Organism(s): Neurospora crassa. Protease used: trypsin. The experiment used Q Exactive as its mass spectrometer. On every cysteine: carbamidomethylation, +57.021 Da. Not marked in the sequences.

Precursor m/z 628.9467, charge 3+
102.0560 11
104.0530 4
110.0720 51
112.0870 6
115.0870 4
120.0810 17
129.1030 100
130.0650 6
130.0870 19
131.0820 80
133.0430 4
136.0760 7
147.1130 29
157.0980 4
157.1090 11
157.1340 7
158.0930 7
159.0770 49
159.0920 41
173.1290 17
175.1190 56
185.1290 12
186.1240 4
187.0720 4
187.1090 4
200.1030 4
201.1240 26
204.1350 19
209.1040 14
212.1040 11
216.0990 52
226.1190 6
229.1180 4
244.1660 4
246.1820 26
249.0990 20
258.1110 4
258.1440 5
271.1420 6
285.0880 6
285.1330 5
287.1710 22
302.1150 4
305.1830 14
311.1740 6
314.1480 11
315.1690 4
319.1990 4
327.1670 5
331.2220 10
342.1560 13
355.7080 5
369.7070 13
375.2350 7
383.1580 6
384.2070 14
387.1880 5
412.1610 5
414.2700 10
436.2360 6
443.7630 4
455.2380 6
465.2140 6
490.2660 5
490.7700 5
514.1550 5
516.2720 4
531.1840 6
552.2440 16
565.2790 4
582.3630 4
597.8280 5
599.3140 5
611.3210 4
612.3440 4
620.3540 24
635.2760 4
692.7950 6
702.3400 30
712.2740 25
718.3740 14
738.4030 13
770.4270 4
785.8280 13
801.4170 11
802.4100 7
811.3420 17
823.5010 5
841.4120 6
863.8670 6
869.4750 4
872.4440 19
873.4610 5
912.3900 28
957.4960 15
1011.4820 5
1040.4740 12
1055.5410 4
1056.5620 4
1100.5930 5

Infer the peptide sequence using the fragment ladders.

The precursor is at m/z 628.9467, its charge is 3+, and its neutral mass is 1883.818 Da.

y ions read from the C-terminal end; the starting point is water plus a proton (19.018):
y1 147.1130: +128.0952 = K
y2 204.1350: +57.0220 = G
y3 305.1830: +101.0480 = T
y4 465.2140: +160.0310 = C(+57.02)
y5 552.2440: +87.0300 = S
y6 712.2740: +160.0300 = C(+57.02)
y7 811.3420: +99.0680 = V
y8 912.3900: +101.0480 = T
y9 1040.4740: +128.0840 = K
Delta mass, final y ion to intact peptide (MH+): 844.35 = a gap of unknown composition

b ladder from the N-terminus, baseline proton = 1.007:
b2 159.0770: +158.0697 = a mass that would fit A + S, or G + T
b3 216.0990: +57.0220 = G
b4 315.1690: +99.0700 = V

Across the two ladders, b 315.1690 to the complement of y 1040.4740: 530.19 = a gap of unknown composition

Reading, N- to C-terminus: [158.0697 Da]GV[530.19 Da]KTVCSCTGK (unresolved stretches are given as masses).

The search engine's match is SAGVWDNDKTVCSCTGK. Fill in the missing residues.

SA weighs 158.069, for the gap of 158.0697.
WDND weighs 530.176, for the gap of 530.19.
Its calculated mass is 1883.814 Da, and the precursor gives 1883.818.

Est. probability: 99%
Annotation:
147.1130 y1
204.1350 y2
305.1830 y3
465.2140 y4
552.2440 y5
712.2740 y6
811.3420 y7
912.3900 y8
1040.4740 y9
635.2760 y11++
692.7950 y12++
785.8280 y13++
863.8670 y15++
159.0770 b2
216.0990 b3
315.1690 b4
129.1030 y1-H2O
130.0870 y1-NH3
186.1240 y2-H2O
187.1090 y2-NH3
287.1710 y3-H2O
131.0820 a2
531.1840 WDND internal
133.0430 imm(C(cam))
159.0920 imm(W)